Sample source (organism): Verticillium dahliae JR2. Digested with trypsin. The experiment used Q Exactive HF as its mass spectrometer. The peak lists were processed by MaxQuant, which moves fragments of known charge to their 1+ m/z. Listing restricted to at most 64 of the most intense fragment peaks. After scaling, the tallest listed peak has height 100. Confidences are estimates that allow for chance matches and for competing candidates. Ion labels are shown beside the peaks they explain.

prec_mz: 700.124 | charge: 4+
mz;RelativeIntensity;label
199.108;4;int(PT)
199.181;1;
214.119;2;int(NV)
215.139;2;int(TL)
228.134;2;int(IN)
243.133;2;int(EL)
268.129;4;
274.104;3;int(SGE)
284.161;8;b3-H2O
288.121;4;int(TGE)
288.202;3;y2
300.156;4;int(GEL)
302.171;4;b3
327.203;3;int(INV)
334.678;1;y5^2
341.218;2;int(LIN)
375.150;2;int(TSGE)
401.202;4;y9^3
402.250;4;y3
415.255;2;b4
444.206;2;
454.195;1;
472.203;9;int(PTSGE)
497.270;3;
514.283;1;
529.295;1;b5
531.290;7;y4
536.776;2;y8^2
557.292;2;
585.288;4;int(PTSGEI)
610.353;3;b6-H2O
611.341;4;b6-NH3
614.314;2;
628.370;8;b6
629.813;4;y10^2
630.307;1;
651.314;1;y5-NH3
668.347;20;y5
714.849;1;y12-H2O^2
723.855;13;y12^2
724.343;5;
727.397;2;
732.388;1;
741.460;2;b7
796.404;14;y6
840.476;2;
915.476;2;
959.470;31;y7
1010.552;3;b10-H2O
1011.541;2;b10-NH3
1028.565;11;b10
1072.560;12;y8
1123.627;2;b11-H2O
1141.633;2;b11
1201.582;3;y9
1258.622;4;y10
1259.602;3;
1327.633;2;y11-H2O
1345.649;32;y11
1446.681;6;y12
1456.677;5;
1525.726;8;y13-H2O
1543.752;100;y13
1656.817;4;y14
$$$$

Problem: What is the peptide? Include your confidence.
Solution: STLINVLTGELIPTSGEIYQHENIR (99%)

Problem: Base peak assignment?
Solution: The ion at m/z 1543.752 is y13, corresponding to the last 13 residues (PTSGEIYQHENIR), charge 1+.

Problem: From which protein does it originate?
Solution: Uncharacterized protein (BJF96_g5466, A0A2J8EWS0), residues 717 to 741.

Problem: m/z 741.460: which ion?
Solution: The m/z 741.460 peak is b7, meaning the first 7 residues (STLINVL), charge 1+.

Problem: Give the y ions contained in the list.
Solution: y2, y3, y4, y5, y6, y7, y8, y9, y10, y11, y12, y13 and y14.